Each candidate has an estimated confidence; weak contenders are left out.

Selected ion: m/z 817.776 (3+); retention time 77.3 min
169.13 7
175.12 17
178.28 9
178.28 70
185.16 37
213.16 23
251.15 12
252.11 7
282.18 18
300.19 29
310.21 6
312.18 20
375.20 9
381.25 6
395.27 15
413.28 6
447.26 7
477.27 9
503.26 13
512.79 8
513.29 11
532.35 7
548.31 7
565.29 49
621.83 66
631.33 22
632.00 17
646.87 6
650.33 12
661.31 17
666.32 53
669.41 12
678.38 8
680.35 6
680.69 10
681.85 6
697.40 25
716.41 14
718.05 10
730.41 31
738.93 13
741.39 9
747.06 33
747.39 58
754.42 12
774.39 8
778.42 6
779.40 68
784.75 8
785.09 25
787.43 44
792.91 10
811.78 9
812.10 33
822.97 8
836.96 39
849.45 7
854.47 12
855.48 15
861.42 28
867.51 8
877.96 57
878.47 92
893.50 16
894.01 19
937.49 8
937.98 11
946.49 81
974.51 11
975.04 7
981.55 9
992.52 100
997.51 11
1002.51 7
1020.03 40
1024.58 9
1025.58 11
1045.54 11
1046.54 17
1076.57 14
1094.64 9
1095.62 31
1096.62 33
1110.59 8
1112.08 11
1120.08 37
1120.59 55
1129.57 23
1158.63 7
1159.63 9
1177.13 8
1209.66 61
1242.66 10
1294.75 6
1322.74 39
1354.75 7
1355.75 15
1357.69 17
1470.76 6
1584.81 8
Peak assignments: 992.52 = y8, 878.47 = y7, 946.49 = y16^2, 779.40 = y6, 621.83 = y10^2, 1209.66 = b11, 747.39 = y19^3 iso1, 877.96 = y15^2, 1120.59 = y19^2 iso1, 666.32 = y5, 565.29 = y9^2, 787.43 = b14^2, 1020.03 = y17^2, 1322.74 = b12, 836.96 = b15^2, 185.16 = a2, 1120.08 = y19^2, 812.10 = precursor-17^3, 747.06 = y19^3, 730.41 = b13^2, 300.19 = b3, 697.40 = b6, 1129.57 = y9, 213.16 = b2, 894.01 = b16^2 iso1, 282.18 = b3-18, 175.12 = y1, 1357.69 = y11, 893.50 = b16^2, 395.27 = b4-18, 1076.57 = y18^2, 503.26 = y4, 251.15 = internal-LH, 669.41 = a6, 754.42 = b7, 937.98 = y16-17^2, 974.51 = y8-18, 718.05 = y18^3, 1242.66 = y10, 792.91 = y13^2, 811.78 = precursor-18^3, 375.20 = y3, 1094.64 = b10, 981.55 = b9, 937.49 = y16-18^2, 867.51 = b8, 1584.81 = y13, 784.75 = y20^3, 975.04 = b17^2, 849.45 = y14^2, 252.11 = internal-HN, 413.28 = b4, 778.42 = b14-18^2, 1294.75 = a12, 1470.76 = y12
Possible peptides:
1. VLSLFHGINIDLHNVIYQAER (confident, 99%)
PTMs: none | Calculated monoisotopic mass: 2450.3070 Da | Explained intensity: 72% | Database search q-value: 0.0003 | Observed mass: 2450.306 Da | Residues the ladder does not order: A19-E20
Likely co-fragmented peptide: AIVRDGEIVAAPVLALSLSFDHR/3 at m/z 817.12, with 312.18 = y2, 661.31 = y5, 741.39 = b7, 774.39 = y6, 854.47 = b8, 861.42 = y7, 1024.58 = b10, 1045.54 = y9, 1095.62 = b11, 1158.63 = y10, 1354.75 = y12

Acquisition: The sample is from Bacillus subtilis subsp. subtilis str. 168. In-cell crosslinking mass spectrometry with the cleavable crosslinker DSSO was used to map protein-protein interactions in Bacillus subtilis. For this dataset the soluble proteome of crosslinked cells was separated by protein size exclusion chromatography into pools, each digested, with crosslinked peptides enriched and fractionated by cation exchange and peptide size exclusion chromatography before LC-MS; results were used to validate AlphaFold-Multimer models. Cells crosslinked in suspension with DSSO, lysed; soluble proteome fractionated by protein SEC into pools; tryptic digestion; crosslinked peptides enriched by SCX and separated by peptide SEC; Orbitrap Fusion Lumos or Q Exactive HF LC-MS/MS. The proteins had been digested by trypsin. MS instrument: Orbitrap Fusion Lumos.